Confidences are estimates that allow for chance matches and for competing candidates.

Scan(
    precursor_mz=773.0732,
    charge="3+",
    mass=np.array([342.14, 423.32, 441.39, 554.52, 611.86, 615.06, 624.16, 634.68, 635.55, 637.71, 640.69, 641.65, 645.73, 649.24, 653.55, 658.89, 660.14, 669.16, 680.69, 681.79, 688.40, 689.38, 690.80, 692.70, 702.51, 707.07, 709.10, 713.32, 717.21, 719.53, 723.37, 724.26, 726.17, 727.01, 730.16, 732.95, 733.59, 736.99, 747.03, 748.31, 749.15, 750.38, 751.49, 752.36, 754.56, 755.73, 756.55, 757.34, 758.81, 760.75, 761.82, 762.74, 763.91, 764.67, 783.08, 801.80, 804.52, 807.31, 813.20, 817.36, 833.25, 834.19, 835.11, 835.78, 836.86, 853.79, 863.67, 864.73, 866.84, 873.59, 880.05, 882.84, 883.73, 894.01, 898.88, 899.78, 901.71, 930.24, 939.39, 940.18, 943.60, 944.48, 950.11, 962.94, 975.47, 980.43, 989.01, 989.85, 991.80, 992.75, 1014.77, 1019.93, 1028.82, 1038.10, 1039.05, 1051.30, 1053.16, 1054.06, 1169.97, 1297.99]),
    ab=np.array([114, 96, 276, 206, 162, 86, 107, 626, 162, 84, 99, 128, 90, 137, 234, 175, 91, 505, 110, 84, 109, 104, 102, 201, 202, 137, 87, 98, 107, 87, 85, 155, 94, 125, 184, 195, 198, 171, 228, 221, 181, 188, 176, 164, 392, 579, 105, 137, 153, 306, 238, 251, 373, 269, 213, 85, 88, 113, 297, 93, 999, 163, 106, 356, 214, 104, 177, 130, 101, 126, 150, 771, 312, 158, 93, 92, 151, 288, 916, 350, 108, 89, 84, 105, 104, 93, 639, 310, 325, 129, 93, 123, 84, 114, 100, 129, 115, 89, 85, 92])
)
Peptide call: [+42.0106]-ADIVLVTVQGGGHFNTGMLFAK
Match confidence: 0.90
Mods: acetylation on the N-terminus
Theoretical neutral mass: 2316.1936 Da
Precursor error: +1.8 ppm
Cleavages seen: 10 of 21
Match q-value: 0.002
Measured neutral mass: 2316.198 Da
Residues whose order the peaks leave open: A1-I3, G12-H13, F14-K22
Identified fragments:
ion	m/z
b4-18	423.32
b4	441.39
b5	554.52
y11(2+)	611.86
y12(2+)	640.69
b13(2+)	645.73
b6	653.55
y13(2+)	669.16
y14(2+)	732.95
b7	754.56
y16(2+)	833.25
y17(2+)	882.84
y18(2+)	939.39
y19(2+)	989.01
y9	1028.82

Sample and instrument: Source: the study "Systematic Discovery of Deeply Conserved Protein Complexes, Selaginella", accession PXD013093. This sample is of Selaginella moellendorffii origin. Conditions of this sample: run type: fraction series; material: green tissue; extract: native protein extract, size exclusion chromatography; fraction: SEC fraction 04. The enzyme used for digestion was trypsin. The experiment used Orbitrap Fusion Lumos as its mass spectrometer. Fragment m/z values are accurate only to about 0.5.